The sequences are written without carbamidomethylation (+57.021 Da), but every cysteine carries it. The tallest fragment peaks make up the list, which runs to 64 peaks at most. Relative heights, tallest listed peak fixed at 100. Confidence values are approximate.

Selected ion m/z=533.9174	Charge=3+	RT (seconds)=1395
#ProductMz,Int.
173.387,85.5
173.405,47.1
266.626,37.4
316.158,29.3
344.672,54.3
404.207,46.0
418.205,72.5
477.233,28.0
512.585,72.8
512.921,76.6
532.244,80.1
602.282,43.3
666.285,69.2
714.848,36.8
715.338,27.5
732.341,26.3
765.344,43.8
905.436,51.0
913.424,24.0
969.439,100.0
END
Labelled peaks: y6 at 666.29, y7 +V at 765.34, y9 +GF at 969.44, b4 at 532.24, b4++ at 266.63, b5++ +V at 316.16, b6++ +G at 344.67, b7++ +F at 418.21, y6-CH4SO at 602.28, y9-CH4SO at 905.44, prec-CH4SO+++ at 512.59, prec-CH4SO+++ iso1 at 512.92
Peptide: HWAHVGFVEM[+15.9949]GGEK (90%)
Elemental formula: C72H102N20O20S
Theoretical neutral mass: 1598.7300 Da
Precursor mass error: +0.2 ppm
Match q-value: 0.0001
Source protein: Cysteine--tRNA ligase (cysS2, A0A0D8FT03)
Protein's organism: Ferrimicrobium acidiphilum
Measured neutral mass: 1598.730 Da

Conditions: The analysed material came from Ferrimicrobium acidiphilum DSM 19497. The sample: run type: fraction series; strain: DSM 19497; material: cells; fraction: basic reverse phase fraction 09. enzyme=trypsin. Peptides were fragmented with HCD and the spectra were recorded on Orbitrap Fusion.